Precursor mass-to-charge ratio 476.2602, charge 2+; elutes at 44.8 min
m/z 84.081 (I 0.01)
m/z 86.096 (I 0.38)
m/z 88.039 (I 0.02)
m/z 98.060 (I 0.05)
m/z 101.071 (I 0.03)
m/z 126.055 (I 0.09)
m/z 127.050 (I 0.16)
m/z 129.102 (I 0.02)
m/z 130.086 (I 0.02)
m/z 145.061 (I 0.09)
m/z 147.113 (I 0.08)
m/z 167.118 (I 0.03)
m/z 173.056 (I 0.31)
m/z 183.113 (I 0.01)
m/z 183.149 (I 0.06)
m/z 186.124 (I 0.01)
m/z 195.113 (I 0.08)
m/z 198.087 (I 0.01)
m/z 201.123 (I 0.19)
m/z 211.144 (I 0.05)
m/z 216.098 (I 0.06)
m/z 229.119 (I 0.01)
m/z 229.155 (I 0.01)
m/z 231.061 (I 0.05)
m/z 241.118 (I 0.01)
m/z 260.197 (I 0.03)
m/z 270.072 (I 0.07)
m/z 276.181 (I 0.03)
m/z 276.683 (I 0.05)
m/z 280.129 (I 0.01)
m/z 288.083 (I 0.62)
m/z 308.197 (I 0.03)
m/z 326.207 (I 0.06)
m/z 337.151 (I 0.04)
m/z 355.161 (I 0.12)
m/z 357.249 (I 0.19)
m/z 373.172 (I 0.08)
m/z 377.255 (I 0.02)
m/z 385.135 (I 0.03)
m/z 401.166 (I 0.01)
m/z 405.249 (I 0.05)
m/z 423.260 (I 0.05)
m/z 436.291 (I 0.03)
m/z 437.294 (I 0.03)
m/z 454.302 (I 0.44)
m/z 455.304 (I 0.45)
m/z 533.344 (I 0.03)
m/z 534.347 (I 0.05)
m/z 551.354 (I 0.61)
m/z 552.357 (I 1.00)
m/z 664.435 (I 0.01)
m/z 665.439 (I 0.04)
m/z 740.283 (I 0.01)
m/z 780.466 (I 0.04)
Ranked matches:
- GDDIPPPIK	99%
Modified residues: none
Elemental formula: C43H70N10O14
Error: -1.5 ppm
Explained intensity: 59%
Bond coverage: 7 of 8
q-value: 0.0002
Protein match: DEAD-box ATP-dependent RNA helicase 35 (RH35, Q9LU46)
Position in protein: 138-146
Taxon: Arabidopsis thaliana
Neutral mass: 950.506 Da
Peptide ends: one end was not made by the enzyme
Residues the ladder does not order: G1-D2
Fragment assignments:
84.081	imm. K-NH3
86.096	imm. L/I
88.039	imm. D
129.102	y(1)-H2O
130.086	y(1)-NH3
145.061	a(2)
147.113	y(1)
167.118	int(PP-CO)
173.056	b(2)
183.149	int(IP-CO)
195.113	int(PP)
201.123	int(DI-CO)
211.144	int(IP)
229.119	int(DI)
231.061	int(DD)
260.197	y(2)
270.072	b(3)-H2O
276.181	y(5) 2+
288.083	b(3)
308.197	int(IPP)
357.249	y(3)
373.172	a(4)
401.166	b(4)
405.249	int(IPPP)
436.291	y(4)-H2O
454.302	y(4)
551.354	y(5)
664.435	y(6)

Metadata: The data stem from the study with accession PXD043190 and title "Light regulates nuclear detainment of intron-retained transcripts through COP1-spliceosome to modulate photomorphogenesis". The material is from Arabidopsis thaliana. Conditions of this sample: genotype: DCS2 overexpression (YFP tag); treatment: immunoprecipitation bait DCS2 (YFP tag). Proteolysis was carried out with trypsin. Instrument: Orbitrap Fusion (fragmentation by HCD).